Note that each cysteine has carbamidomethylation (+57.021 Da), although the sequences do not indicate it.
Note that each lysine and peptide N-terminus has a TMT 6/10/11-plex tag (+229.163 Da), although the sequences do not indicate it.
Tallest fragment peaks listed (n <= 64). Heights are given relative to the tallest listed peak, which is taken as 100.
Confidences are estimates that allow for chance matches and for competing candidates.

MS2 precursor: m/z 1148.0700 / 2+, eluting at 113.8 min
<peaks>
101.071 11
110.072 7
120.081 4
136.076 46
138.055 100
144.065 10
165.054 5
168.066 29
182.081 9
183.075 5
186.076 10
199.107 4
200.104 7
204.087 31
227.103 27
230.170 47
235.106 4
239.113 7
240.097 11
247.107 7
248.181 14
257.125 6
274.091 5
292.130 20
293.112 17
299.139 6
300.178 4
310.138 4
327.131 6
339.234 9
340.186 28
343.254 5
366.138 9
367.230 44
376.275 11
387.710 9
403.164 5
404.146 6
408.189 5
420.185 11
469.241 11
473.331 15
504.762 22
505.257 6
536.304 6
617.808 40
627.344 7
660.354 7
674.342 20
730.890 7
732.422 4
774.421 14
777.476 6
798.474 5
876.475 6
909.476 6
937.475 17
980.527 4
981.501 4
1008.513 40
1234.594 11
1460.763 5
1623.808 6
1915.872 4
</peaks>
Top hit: HPYFYAPELLYYAQQY, very strong
Modifications: only the fixed ones
Elemental formula: C111[13C]4H152N21[15N]O28
Calculated mass: 2294.1251 Da
Share of listed intensity explained: 49%
Backbone bonds with an ion: 10 of 15
Source protein: Albumin (ALB, P49822)
Residues: 170-185
Order not shown by the fragments: P2-Y3, P7-E8, Y11-Q14
Matched peaks: [(101.071, "imm Q"), (110.072, "imm H"), (120.081, "imm F"), (136.076, "imm Y"), (182.081, "y1"), (230.170, "intact tag"), (292.130, "y2-H2O"), (293.112, "y2-NH3"), (310.138, "y2"), (339.234, "a1"), (340.186, "internal PEL"), (367.230, "b1"), (408.189, "internal PYF"), (420.185, "y3-H2O"), (617.808, "b8(2+)"), (627.344, "b3"), (674.342, "b9(2+)"), (730.890, "b10(2+)"), (774.421, "b4"), (909.476, "a5"), (937.475, "b5"), (1008.513, "b6"), (1234.594, "b8"), (1460.763, "b10")]

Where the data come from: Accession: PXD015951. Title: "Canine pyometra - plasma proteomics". In terms of species, the sample is from Canis lupus familiaris. The enzyme used for digestion was trypsin. The spectra were recorded on Q Exactive Plus.